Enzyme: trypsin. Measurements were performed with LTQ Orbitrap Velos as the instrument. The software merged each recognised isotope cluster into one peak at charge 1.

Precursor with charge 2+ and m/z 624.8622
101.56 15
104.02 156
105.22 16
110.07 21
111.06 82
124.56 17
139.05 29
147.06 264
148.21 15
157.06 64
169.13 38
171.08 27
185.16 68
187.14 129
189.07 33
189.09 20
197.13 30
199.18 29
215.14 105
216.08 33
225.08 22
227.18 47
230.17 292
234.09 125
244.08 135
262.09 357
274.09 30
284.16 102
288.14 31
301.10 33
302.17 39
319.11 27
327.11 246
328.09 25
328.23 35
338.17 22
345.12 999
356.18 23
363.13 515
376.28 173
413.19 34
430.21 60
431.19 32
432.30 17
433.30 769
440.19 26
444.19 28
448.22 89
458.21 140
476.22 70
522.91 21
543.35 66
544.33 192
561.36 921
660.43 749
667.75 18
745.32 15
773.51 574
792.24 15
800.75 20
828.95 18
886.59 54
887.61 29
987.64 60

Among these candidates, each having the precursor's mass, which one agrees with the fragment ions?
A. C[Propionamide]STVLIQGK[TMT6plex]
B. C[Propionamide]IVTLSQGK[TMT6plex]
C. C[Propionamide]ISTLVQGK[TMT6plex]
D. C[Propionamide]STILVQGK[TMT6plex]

D fits best.

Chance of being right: 0.99
Fragment annotation:
m/z 147.06: a1+
m/z 171.08: int. ST-H2O
m/z 187.14: int. TI-CO
m/z 189.09: int. ST
m/z 199.18: int. IL-CO
m/z 215.14: int. TI
m/z 227.18: int. IL
m/z 230.17: whole tag
m/z 234.09: a2+
m/z 244.08: b2-H2O+
m/z 262.09: b2+
m/z 284.16: int. STI-H2O
m/z 302.17: int. STI
m/z 328.23: int. TIL
m/z 345.12: b3-H2O+
m/z 363.13: b3+
m/z 376.28: y1+
m/z 433.30: y2+
m/z 448.22: a4+
m/z 458.21: b4-H2O+
m/z 476.22: b4+
m/z 543.35: y3-H2O+
m/z 544.33: y3-NH3+
m/z 561.36: y3+
m/z 660.43: y4+
m/z 773.51: y5+
m/z 886.59: y6+
m/z 987.64: y7+